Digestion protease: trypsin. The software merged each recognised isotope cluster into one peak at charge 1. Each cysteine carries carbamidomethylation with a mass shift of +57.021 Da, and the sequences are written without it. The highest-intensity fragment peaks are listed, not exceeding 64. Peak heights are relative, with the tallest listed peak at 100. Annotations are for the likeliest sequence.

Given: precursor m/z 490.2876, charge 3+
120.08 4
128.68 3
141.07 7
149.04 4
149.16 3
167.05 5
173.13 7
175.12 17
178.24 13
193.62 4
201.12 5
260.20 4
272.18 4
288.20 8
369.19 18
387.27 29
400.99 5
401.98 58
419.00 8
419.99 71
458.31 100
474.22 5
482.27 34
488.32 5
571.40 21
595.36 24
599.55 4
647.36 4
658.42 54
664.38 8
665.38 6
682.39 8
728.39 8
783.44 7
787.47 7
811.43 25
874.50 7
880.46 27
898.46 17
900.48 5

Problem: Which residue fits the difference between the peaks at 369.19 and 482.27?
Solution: The gap is 113.08, which matches leucine or isoleucine (L/I), residue mass 113.08.

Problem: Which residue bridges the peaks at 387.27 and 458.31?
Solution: A gap of 71.04 fits alanine (A), residue mass 71.04.

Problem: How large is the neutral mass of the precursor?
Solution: 1467.841 Da; that is (m/z − 1.00728) times 3.

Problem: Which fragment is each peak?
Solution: int LS-28 at 173.13 | y1 at 175.12 | int LS at 201.12 | y2 at 288.20 | b3 at 369.19 | y3 at 387.27 | y4 at 458.31 | b4 at 482.27 | y5 at 571.40 | b5 at 595.36 | y6 at 658.42 | b6-18 at 664.38 | b6 at 682.39 | a7 at 783.44 | y7 at 787.47 | b7 at 811.43 | y8 at 874.50 | b8-18 at 880.46 | b8 at 898.46

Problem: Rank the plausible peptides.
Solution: PRDILSESLAVLR
Reliability: confident, 99%